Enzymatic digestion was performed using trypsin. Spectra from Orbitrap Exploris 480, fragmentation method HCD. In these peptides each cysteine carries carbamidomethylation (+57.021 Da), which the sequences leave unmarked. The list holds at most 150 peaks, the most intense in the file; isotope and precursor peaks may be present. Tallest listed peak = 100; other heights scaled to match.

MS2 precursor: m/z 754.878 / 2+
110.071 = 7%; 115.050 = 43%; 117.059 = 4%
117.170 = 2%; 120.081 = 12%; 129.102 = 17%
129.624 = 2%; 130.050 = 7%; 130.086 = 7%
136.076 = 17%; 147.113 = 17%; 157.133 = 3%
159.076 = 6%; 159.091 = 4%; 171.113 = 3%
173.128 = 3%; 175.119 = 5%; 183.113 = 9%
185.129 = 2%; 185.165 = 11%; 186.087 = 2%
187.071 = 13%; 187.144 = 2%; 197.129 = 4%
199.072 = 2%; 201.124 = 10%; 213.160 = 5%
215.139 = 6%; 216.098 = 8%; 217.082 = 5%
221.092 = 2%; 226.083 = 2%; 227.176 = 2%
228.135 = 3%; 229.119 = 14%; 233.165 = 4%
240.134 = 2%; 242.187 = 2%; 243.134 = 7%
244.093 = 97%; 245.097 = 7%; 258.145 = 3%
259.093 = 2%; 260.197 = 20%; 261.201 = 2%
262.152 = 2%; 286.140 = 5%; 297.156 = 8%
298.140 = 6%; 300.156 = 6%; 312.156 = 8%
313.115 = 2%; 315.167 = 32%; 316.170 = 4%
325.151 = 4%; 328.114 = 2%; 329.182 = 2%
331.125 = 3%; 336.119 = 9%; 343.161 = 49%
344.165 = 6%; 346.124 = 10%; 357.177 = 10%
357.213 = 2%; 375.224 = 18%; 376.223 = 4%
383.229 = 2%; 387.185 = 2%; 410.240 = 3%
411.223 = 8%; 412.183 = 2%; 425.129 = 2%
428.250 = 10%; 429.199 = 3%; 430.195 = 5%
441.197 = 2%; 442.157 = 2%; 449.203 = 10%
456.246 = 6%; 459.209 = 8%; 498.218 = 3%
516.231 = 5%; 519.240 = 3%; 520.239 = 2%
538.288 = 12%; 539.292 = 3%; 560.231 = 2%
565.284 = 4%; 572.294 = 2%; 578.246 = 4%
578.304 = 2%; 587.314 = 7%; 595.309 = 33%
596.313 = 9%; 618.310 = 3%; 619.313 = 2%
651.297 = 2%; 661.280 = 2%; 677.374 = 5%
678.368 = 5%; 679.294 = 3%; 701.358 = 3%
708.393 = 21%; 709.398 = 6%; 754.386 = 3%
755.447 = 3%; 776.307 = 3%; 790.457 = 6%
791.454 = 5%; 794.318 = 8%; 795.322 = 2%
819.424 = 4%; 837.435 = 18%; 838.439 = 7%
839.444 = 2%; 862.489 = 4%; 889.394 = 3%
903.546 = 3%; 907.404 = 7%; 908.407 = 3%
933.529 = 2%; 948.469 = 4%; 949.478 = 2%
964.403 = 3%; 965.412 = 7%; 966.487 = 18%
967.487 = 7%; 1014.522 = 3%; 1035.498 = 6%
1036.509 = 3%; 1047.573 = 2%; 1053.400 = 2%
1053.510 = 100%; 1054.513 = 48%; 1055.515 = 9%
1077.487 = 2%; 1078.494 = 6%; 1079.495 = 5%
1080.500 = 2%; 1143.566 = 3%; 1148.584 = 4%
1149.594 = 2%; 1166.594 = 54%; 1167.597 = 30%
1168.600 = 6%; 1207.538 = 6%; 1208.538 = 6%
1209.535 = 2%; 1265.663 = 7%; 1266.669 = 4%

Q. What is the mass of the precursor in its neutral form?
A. In daltons, 1507.741, from (m/z − 1.00728) × 2.

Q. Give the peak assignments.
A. 147.113 [y1 +K], 260.197 [y2 +L], 375.224 [y3 +D], 538.288 [y4 +Y], 595.309 [y5 +G], 708.393 [y6 +L], 837.435 [y7 +E], 966.487 [y8 +E], 1053.510 [y9 +S], 1166.594 [y10 +I], 1265.663 [y11 +V], 115.050 [b2 +GG], 244.093 [b3 +E], 343.161 [b4 +V], 456.246 [b5 +I], 129.102 [y1-H2O], 130.086 [y1-NH3], 242.187 [y2-H2O], 357.213 [y3-H2O], 819.424 [y7-H2O], 948.469 [y8-H2O], 1035.498 [y9-H2O], 1148.584 [y10-H2O], 226.083 [b3-H2O], 325.151 [b4-H2O], 216.098 [a3], 315.167 [a4], 428.250 [a5], 159.076 [internal GE-CO], 171.113 [internal LG], 173.128 [internal IS-CO], 183.113 [internal IS-H2O], 185.165 [internal VI-CO], 187.071 [internal GE], 199.072 [internal SE-H2O], 201.124 [internal IS], 213.160 [internal VI], 215.139 [internal EL-CO], 217.082 [internal SE], 221.092 [internal GY], 229.119 [internal EV], 243.134 [internal EL], 259.093 [internal EE], 286.140 [internal GEV], 300.156 [internal ELG], 328.114 [internal SEE-H2O], 336.119 [internal GYD], 346.124 [internal SEE], 429.199 [internal EELG], 449.203 [internal LGYD], 459.209 [internal ISEE], 136.076 [imm Y], 245.097 [b3 isotope], 261.201 [y2 isotope], 316.170 [a4 isotope], 344.165 [b4 isotope], 376.223 [y3 isotope], 539.292 [y4 isotope], 596.313 [y5 isotope], 709.398 [y6 isotope], 838.439 [y7 isotope], 839.444 [y7 2nd isotope], 949.478 [y8-H2O isotope], 967.487 [y8 isotope], 1036.509 [y9-H2O isotope], 1054.513 [y9 isotope], 1055.515 [y9 2nd isotope], 1149.594 [y10-H2O isotope], 1167.597 [y10 isotope], 1168.600 [y10 2nd isotope], 1266.669 [y11 isotope]

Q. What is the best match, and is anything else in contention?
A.
  GGEVISEELGYDLK - confident, 99%

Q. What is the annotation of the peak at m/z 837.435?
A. The ion at m/z 837.435 is y7, corresponding to the last 7 residues (ELGYDLK), charge 1+.

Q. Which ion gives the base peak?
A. The m/z 1053.510 peak is y9, meaning the last 9 residues (SEELGYDLK), charge 1+.